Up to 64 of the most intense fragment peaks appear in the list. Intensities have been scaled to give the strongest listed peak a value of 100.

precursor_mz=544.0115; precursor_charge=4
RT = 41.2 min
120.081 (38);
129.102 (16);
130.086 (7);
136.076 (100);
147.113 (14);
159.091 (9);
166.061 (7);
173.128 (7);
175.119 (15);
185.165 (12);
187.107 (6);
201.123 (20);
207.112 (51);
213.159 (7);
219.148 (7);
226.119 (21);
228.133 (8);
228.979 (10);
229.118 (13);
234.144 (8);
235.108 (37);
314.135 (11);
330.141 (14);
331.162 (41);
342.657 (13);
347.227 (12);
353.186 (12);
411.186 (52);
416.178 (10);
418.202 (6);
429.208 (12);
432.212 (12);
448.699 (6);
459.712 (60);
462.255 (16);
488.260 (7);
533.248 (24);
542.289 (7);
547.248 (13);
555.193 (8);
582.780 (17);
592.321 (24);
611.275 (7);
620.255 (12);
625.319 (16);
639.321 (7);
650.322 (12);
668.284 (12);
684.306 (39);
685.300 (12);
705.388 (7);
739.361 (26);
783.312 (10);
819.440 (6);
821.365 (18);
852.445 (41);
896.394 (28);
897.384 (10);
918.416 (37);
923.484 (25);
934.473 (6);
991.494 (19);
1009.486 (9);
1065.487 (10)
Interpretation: IDIHGGGMDLVFPHHENER (high)
Modifications: none
Calculated monoisotopic mass: 2172.0171 Da
Error: -0.1 ppm
Matched intensity: 38%
Cleavages seen: 12 of 18
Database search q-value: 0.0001
Precursor neutral mass: 2172.017 Da
Fragment ions: 175.119 [y1 +R], 418.202 [y3 +NE], 547.248 [y4 +E], 684.306 [y5 +H], 342.657 [y5++], 821.365 [y6 +H], 411.186 [y6++], 918.416 [y7 +P], 459.712 [y7++], 1065.487 [y8 +F], 533.248 [y8++], 582.780 [y9++ +V], 639.321 [y10++ +L], 611.275 [y16+++], 229.118 [b2 +ID], 650.322 [b7], 896.394 [b9 +MD], 448.699 [b9++], 1009.486 [b10 +L], 201.123 [a2], 120.081 [imm. F]

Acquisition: Digestion: trypsin. Instrument = Orbitrap Exploris 480; fragmentation = HCD.